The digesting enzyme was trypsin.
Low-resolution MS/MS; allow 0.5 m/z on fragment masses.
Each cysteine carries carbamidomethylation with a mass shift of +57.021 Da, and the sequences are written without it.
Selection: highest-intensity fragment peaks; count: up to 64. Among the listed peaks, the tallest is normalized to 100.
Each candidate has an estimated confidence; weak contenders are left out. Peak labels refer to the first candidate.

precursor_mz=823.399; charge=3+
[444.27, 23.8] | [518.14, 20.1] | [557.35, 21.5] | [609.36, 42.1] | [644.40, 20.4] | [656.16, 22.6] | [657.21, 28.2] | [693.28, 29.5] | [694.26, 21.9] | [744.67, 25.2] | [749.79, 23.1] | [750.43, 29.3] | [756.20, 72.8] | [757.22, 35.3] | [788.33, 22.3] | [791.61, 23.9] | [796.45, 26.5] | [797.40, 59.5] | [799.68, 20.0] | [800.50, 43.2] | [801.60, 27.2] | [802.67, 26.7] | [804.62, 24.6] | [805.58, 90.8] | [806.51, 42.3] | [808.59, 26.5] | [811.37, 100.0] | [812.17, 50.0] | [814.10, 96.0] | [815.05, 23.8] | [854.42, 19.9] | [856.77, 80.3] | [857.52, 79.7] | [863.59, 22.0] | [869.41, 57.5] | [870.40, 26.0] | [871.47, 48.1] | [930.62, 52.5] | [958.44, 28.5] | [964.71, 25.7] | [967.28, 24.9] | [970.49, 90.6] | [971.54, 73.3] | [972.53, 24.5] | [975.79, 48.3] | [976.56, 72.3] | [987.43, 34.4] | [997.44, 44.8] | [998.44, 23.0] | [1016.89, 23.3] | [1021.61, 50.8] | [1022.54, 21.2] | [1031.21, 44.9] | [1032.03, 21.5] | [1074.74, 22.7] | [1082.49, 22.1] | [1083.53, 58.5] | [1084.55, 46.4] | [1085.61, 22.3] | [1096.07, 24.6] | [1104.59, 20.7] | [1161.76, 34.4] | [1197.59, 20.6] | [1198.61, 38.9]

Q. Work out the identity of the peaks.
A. 609.36 y5; 869.41 y7; 997.44 y8; 693.28 y11²⁺; 749.79 y12²⁺; 799.68 y13²⁺; 863.59 y14²⁺; 518.14 b5; 871.47 b8; 970.49 b9; 1198.61 b11; 800.50 b14²⁺; 856.77 b15²⁺; 930.62 b16²⁺; 987.43 b17²⁺; 1031.21 b18²⁺; 1104.59 b19²⁺; 1161.76 b20²⁺; 1074.74 y18-H2O²⁺; 791.61 b14-H2O²⁺; 854.42 b8-NH3 or y14-H2O²⁺; 1083.53 b10 or y18²⁺; 870.40 y7 iso1; 998.44 y8 iso1

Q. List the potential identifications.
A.
#1 NSTTNPQQVLDCLQLFNSFNK (99%)

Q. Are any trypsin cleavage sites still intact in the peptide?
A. No, none.